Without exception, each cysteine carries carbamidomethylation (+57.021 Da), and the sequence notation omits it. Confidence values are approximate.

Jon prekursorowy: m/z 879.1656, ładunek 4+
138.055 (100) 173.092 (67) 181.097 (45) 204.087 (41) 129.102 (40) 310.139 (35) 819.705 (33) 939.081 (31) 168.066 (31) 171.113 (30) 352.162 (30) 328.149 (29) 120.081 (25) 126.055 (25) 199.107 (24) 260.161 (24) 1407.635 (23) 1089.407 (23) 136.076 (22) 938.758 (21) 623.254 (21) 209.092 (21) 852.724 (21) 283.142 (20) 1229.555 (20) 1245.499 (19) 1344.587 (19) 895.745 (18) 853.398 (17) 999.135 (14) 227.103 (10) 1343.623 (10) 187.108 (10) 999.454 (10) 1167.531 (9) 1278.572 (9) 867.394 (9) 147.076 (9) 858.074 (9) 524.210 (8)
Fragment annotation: {"y2+ +GA": 147.08, "y3+ +I": 260.16, "b3+ +DVH": 352.16, "b5+ +GD": 524.21, "b10+": 1089.41, "b12+ +VG": 1245.50, "b12++": 623.25, "b13+ +V": 1344.59, "b23+++": 819.71, "b24++ +V": 1278.57, "b24+++": 852.72, "b25+++ +E": 895.75, "b26++ +E": 1407.64, "b26+++": 938.76, "a2+": 187.11, "internal EPT-H2O": 310.14, "internal EPT": 328.15, "immonium Y": 136.08}
Best hit: DVHGDYSAEDVGVKVDRPADEMAVEEPTEIIGA (fairly high, 90%)
Modified residues: none
Bonds covered: 11 of 32

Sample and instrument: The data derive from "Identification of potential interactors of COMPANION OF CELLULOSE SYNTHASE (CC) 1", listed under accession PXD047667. Species sampled: Arabidopsis thaliana. Conditions of this sample: material: seedlings; time: 10 days growth; medium: liquid half-strength Murashige and Skoog with 1% sucrose; extract: microsomal fraction, anti-GFP immunoprecipitation. Protease: trypsin. Instrument = Q Exactive HF; fragmentation = HCD.